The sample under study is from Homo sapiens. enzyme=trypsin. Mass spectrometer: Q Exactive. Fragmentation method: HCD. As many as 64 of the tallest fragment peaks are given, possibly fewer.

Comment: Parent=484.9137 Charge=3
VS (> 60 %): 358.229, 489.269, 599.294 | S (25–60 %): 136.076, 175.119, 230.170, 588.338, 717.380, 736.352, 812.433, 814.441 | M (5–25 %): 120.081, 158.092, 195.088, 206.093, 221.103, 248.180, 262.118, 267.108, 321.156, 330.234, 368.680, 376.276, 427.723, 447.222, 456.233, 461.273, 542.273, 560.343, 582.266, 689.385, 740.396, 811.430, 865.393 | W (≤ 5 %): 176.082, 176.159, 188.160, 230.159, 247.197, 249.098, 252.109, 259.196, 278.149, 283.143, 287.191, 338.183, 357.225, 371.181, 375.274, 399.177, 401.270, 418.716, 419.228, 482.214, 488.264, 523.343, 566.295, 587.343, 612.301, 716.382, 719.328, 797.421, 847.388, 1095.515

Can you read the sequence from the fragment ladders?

For precursor m/z 484.9137 and charge 3+: neutral mass 1451.719 Da.

Beginning at water plus a proton (19.018), read the y ions from the C-terminus:
y1 175.119: +156.101 = R
y2 338.183: +163.064 = Y
y4 542.273: +204.090 = tentatively F + G, order unknown
y5 599.294: +57.021 = G
y6 736.352: +137.058 = H
y7 865.393: +129.041 = E
Subtracting the last y ion from MH+: 587.33 = an unread stretch

b fragments, read from the N-terminus, starting with one proton (1.007):
b1 358.229: +357.222 = Q with the terminal +229.16
b2 489.269: +131.040 = M
b3 588.338: +99.069 = V
b4 717.380: +129.042 = E

These singly charged ions give only part of the sequence: (tmt)-QMVEHG<204.090>YR.

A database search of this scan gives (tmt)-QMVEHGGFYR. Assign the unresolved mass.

Gap 204.090 -> GF (204.090)
Whole peptide: calculated 1451.718 Da, measured 1451.719.

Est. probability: 99%
Assignments: 120.081 is imm(F), 136.076 is imm(Y), 158.092 is y1-NH3, 175.119 is y1, 195.088 is int HG, 230.170 is intact tag, 249.098 is int EH-H2O, 252.109 is int HGG, 262.118 is int GGF, 267.108 is int EH, 321.156 is y2-NH3, 330.234 is a1, 338.183 is y2, 358.229 is b1, 368.680 is y6 2+, 399.177 is int HGGF, 418.716 is b5-H2O 2+, 427.723 is b5 2+, 456.233 is b6 2+, 461.273 is a2, 489.269 is b2, 542.273 is y4, 560.343 is a3, 582.266 is y5-NH3, 588.338 is b3, 599.294 is y5, 689.385 is a4, 717.380 is b4, 719.328 is y6-NH3, 736.352 is y6, 847.388 is y7-H2O, 865.393 is y7